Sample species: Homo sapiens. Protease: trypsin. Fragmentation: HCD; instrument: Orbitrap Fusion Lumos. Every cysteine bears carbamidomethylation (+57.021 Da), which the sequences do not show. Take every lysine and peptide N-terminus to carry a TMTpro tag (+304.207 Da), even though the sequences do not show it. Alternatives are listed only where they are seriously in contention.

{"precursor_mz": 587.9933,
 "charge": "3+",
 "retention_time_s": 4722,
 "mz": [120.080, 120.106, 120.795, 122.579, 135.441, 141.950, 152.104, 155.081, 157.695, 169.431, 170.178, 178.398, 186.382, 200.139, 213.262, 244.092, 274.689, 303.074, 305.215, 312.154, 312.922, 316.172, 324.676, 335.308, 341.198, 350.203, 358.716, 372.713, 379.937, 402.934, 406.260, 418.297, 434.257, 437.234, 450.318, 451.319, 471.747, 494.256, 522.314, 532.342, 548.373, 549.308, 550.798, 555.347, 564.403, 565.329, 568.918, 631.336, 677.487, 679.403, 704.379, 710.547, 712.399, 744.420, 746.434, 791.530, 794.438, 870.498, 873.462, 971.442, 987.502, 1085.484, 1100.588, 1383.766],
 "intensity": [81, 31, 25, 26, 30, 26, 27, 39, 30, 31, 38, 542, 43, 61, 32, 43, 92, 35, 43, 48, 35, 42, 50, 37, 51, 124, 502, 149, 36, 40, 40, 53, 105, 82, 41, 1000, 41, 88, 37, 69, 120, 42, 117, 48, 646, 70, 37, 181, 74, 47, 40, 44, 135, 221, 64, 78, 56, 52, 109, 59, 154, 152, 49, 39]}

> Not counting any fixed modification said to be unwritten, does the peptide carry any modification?
Yes, the peptide has phosphorylation on S3.

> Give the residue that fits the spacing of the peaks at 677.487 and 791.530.
Between the peaks lies a gap of 114.043, matching asparagine (N), for which the residue mass is 114.043.

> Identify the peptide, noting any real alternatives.
EQS[Phospho]LENLIK (very strong)

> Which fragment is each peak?
244.092	internal EN
305.215	intact tag
406.260	a1+
434.257	b1+
451.319	y1+
564.403	y2+
631.336	b3-H3PO4+
677.487	y3+
744.420	b4-H3PO4+
791.530	y4+
873.462	b5-H3PO4+
971.442	b5+
987.502	b6-H3PO4+
1085.484	b6+
1100.588	b7-H3PO4+

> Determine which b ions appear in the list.
b1, b5 and b6.

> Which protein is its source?
Diphthine methyl ester synthase (DPH5, Q9H2P9), residues 169 to 177.

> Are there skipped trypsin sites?
No, none.